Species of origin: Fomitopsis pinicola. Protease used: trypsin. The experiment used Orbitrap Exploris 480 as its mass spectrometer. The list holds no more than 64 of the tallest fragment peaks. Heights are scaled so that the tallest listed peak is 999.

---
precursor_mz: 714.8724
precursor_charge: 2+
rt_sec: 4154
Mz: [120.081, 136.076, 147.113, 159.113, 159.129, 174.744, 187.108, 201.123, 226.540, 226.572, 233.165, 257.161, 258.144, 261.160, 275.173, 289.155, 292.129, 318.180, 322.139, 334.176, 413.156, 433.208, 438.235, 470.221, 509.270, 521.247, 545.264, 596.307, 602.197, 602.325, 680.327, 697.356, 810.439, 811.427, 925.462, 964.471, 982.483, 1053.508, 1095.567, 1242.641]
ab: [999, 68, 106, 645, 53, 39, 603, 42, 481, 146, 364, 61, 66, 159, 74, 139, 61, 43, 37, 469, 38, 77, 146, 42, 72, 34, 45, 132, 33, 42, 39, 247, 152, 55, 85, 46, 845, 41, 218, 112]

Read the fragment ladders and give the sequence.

A neutral mass of 1427.730 Da follows from the precursor at m/z 714.8724 with charge 2+.

y ions, from the C-terminus, starting at water plus a proton (19.018):
y1 147.113: +128.095 = K
y2 275.173: +128.060 = Q
y3 438.235: +163.062 = Y
y4 509.270: +71.035 = A
y5 596.307: +87.037 = S
y6 697.356: +101.049 = T
y7 810.439: +113.083 = L/I
y8 925.462: +115.023 = D
y9 982.483: +57.021 = G
y10 1095.567: +113.084 = L/I
y11 1242.641: +147.074 = F
What is left from the last y ion to MH+: 186.10 = possibly W, or S + V

b series, N-terminal residue first, counted from a proton (1.007):
b2 187.108: +186.101 = possibly S + V
b3 334.176: +147.068 = F

That gives <gap 186.101>FLGDLTSAYQK; these steps do not settle the rest. L is written for L/I.

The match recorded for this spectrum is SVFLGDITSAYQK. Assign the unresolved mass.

The gap of 186.101 is SV, calculated 186.100.
Calculated mass 1427.730 Da; observed 1427.730 Da.

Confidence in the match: very strong, 99%
Labelled peaks: 120.08 (imm. F) | 136.08 (imm. Y) | 147.11 (y1) | 159.11 (a2) | 187.11 (b2) | 233.17 (FL-CO internal) | 257.16 (y2-H2O) | 258.14 (y2-NH3) | 261.16 (FL internal) | 275.17 (y2) | 292.13 (YQ internal) | 318.18 (FLG internal) | 322.14 (SAY internal) | 334.18 (b3) | 433.21 (FLGD internal) | 438.24 (y3) | 509.27 (y4) | 596.31 (y5) | 680.33 (y6-NH3) | 697.36 (y6) | 810.44 (y7) | 925.46 (y8) | 964.47 (y9-H2O) | 982.48 (y9) | 1095.57 (y10) | 1242.64 (y11)